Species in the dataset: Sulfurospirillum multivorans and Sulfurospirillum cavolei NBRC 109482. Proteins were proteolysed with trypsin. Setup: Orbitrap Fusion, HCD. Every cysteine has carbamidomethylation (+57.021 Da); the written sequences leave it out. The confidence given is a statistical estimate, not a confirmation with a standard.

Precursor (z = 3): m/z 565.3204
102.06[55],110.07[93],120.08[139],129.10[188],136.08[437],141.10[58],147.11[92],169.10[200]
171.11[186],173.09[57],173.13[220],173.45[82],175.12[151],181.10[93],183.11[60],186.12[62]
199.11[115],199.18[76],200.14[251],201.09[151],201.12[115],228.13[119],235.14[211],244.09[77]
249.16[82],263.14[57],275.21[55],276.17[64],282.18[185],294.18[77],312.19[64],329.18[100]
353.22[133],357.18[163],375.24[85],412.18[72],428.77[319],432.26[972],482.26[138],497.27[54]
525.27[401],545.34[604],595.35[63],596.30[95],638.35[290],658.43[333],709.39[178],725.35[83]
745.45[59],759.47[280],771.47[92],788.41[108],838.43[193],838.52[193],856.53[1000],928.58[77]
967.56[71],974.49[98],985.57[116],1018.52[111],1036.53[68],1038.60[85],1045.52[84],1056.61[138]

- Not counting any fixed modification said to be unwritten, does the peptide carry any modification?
  No reportable modification.

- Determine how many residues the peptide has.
  17 residues.

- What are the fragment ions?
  [(175.12, "y1"), (276.17, "y2"), (375.24, "y3"), (432.26, "y4"), (545.34, "y5"), (658.43, "y6"), (759.47, "y7"), (856.53, "y8"), (428.77, "y8(2+)"), (985.57, "y9"), (1056.61, "y10"), (171.11, "b2"), (228.13, "b3"), (357.18, "b4"), (525.27, "b6"), (638.35, "b7"), (709.39, "b8"), (838.43, "b9"), (1036.53, "b11"), (838.52, "y8-H2O"), (967.56, "y9-H2O"), (1038.60, "y10-H2O"), (1018.52, "b11-H2O"), (200.14, "a3"), (329.18, "a4"), (497.27, "a6"), (141.10, "PA-CO internal"), (169.10, "PA internal"), (173.09, "AE-CO internal"), (173.13, "VT-CO internal"), (181.10, "PT-H2O internal"), (183.11, "VT-H2O internal"), (199.11, "PT internal"), (201.09, "AE internal"), (201.12, "VT internal"), (244.09, "GGE internal"), (282.18, "PAI internal"), (294.18, "PTL-H2O internal"), (312.19, "PTL internal"), (353.22, "PAIA internal"), (482.26, "PAIAE internal"), (102.06, "immonium E")]

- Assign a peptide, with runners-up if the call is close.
  IGGEPAIAEPTLLGVTR (confidence 99%)

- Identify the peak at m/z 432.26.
  m/z: 432.26 | Ion: y4 | Description: the last 4 residues (GVTR), charge 1+

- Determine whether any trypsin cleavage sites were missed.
  None present.

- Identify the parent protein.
  DNA-directed RNA polymerase subunit beta' (rpoC, A0AA86AKX5, Sulfurospirillum multivorans), residues 1425 to 1441.

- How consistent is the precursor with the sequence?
  The error is -1.0 ppm, given a calculated m/z of 565.3210.